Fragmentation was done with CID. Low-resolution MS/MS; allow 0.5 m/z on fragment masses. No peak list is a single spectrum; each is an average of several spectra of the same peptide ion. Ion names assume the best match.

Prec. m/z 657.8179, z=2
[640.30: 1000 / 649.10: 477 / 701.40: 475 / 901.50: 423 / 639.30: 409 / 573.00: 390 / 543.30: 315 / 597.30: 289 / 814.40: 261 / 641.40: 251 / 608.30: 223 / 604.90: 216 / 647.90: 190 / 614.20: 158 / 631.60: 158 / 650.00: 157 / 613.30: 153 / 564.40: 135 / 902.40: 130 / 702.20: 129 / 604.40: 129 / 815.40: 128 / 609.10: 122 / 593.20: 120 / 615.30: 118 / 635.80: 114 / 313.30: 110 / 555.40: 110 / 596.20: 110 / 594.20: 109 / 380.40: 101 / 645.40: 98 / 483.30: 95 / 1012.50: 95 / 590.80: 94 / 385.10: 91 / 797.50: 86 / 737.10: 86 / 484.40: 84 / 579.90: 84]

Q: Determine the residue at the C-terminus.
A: K, lysine.

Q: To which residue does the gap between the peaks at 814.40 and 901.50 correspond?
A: It works out to 87.10, which fits serine (S) (residue mass 87.03).

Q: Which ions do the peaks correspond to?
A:
701.40 y6
814.40 y7 +I
901.50 y8 +S
573.00 y10 2+ +NE
608.30 y11 2+ +A
1012.50 y9-H2O
483.30 b5-H2O
596.20 b6-H2O or y5-H2O
597.30 b6-NH3 or y5-NH3
614.20 y5 or b6
649.10 prec-H2O 2+
815.40 y7 M+1

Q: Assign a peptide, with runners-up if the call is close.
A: VANESISSNHEK
Reliability: 0.99

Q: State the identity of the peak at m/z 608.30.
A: m/z 608.30: y11 2+, the last 11 residues (ANESISSNHEK), charge 2+.

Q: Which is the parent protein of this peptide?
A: Ribosome biogenesis protein bms1 (bms1, O94653), residues 558 to 569.